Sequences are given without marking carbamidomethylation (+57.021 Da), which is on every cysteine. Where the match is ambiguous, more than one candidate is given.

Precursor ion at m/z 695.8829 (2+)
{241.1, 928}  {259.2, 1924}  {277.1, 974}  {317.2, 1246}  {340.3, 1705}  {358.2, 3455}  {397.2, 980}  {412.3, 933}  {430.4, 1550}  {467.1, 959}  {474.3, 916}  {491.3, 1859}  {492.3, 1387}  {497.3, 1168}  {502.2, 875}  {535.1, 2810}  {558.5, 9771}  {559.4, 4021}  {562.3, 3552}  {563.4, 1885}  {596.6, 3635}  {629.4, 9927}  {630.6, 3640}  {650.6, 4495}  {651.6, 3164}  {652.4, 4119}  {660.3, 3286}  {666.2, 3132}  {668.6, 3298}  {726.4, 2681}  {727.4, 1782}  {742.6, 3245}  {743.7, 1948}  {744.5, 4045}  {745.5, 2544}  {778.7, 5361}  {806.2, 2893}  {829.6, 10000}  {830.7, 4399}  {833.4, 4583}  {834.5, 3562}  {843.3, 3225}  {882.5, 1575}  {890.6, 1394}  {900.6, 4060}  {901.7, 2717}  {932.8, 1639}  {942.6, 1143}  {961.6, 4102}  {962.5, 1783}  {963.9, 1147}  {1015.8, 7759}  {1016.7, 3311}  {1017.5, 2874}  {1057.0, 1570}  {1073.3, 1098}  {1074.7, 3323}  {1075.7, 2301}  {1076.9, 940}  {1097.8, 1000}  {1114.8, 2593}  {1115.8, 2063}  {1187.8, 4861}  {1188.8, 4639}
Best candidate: [+42.0106]-FSVDASLAGAIIGK (prob. 0.85); else anything else (prob. 0.15)
Modifications: acetylation on the N-terminus | Theoretical neutral mass: 1389.7504 Da | Backbone bonds with an ion: 11 of 13 | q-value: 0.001 | Observed mass: 1389.751 Da
What each peak is: y3 = 317.2 | y4 = 430.4 | y6 = 558.5 | y7 = 629.4 | y8 = 742.6 | y9 = 829.6 | y10 = 900.6 | y11 = 1015.8 | y12 = 1114.8 | b2 = 277.1 | b4 = 491.3 | b5 = 562.3 | b8 = 833.4 | b9 = 890.6 | b10 = 961.6 | b11 = 1074.7 | b12 = 1187.8 | y4-H2O = 412.3 | b2-H2O = 259.2 | b3-H2O = 358.2 | b7-H2O = 744.5 | y6 13C = 559.4 | y7 13C = 630.6 | y8 13C = 743.7 | b7-H2O 13C = 745.5 | y9 13C = 830.7 | y10 13C = 901.7 | b10 13C = 962.5 | y11 13C = 1016.7 | b11 13C = 1075.7 | y12 13C = 1115.8

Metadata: The biological material was derived from Arabidopsis thaliana. Proteolysis: trypsin. MS used: LTQ Orbitrap Velos. Fragments were measured at unit resolution, so match them within 0.5 m/z.